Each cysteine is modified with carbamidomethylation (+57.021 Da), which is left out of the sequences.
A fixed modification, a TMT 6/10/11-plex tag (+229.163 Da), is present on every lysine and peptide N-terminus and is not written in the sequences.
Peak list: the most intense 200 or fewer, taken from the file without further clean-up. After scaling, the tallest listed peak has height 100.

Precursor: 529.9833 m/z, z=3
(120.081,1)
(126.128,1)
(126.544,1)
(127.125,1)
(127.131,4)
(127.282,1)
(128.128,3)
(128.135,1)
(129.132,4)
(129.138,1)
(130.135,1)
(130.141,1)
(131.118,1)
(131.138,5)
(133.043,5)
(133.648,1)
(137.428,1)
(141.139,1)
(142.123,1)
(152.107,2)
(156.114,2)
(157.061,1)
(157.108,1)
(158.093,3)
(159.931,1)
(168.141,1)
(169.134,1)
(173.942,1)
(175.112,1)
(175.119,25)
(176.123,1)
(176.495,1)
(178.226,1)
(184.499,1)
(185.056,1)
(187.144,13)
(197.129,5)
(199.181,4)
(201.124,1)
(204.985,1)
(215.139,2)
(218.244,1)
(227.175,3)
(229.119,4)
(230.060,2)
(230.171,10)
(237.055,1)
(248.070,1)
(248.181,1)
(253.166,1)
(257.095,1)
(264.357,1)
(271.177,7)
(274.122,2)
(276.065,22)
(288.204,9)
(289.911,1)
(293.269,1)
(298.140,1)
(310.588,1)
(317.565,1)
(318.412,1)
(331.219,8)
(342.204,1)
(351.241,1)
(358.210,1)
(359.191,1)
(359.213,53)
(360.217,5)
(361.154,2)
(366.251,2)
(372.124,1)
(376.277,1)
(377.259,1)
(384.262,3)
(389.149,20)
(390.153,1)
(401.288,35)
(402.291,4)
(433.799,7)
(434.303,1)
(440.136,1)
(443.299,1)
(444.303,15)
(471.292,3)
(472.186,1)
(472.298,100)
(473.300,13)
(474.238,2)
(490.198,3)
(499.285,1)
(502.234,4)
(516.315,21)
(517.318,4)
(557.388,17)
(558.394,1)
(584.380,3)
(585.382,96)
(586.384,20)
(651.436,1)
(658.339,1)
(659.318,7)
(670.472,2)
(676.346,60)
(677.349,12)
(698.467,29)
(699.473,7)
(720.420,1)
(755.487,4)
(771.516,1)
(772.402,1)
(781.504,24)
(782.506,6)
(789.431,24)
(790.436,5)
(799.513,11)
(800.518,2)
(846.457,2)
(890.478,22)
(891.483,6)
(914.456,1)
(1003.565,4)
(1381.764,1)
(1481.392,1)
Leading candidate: ELILTLCDLIR
Probability correct: 99%
Modified residues: only the fixed ones | Formula: C68[13C]4H127N16[15N]O20S | Theoretical neutral mass: 1586.9269 Da | Error: +0.8 ppm | Intensity explained: 92% | Source protein: Enoyl-[acyl-carrier-protein] reductase, mitochondrial (MECR, Q9BV79) | Residues: 326-336 | Taxon: Homo sapiens
Fragment assignments: 126.128 is reporter ion, 127.125 is reporter ion, 127.131 is reporter ion, 128.128 is reporter ion, 128.135 is reporter ion, 129.132 is reporter ion, 129.138 is reporter ion, 130.135 is reporter ion, 130.141 is reporter ion, 131.138 is reporter ion, 133.043 is imm(C(cam)), 157.108 is y1-H2O, 158.093 is y1-NH3, 175.119 is y1, 176.123 is y1 M+1, 187.144 is LT-CO internal, 197.129 is LT-H2O internal, 199.181 is LI-CO internal, 201.124 is DL-CO internal, 215.139 is LT internal, 227.175 is LI internal, 229.119 is DL internal, 230.171 is tag ion, 248.070 is CD-CO internal, 271.177 is y2-NH3, 274.122 is LC internal, 276.065 is CD internal, 288.204 is y2, 331.219 is a1, 342.204 is DLI internal, 359.213 is b1, 360.217 is b1 M+1, 384.262 is y3-NH3, 389.149 is LCD internal, 390.153 is LCD internal M+1, 401.288 is y3, 402.291 is y3 M+1, 444.303 is a2, 472.298 is b2, 473.300 is b2 M+1, 490.198 is TLCD internal, 499.285 is y4-NH3, 502.234 is LCDL internal, 516.315 is y4, 517.318 is y4 M+1, 557.388 is a3, 558.394 is a3 M+1, 585.382 is b3, 586.384 is b3 M+1, 658.339 is y5-H2O, 659.318 is y5-NH3, 670.472 is a4, 676.346 is y5, 677.349 is y5 M+1, 698.467 is b4, 699.473 is b4 M+1, 771.516 is a5, 772.402 is y6-NH3, 781.504 is b5-H2O, 782.506 is b5-H2O M+1, 789.431 is y6, 790.436 is y6 M+1, 799.513 is b5, 800.518 is b5 M+1, 890.478 is y7, 891.483 is y7 M+1, 1003.565 is y8

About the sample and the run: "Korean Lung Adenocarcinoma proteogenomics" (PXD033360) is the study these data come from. The analysed material came from Homo sapiens. Experimental condition: material: lung tissue; clinical group: never-smoker lung adenocarcinoma without EGFR or ALK alteration; extract: tryptic peptides, high-pH reversed-phase fraction, global proteome; fraction: 23. The digest was prepared with trypsin. The measurements used Q Exactive as the mass spectrometer and HCD for fragmentation.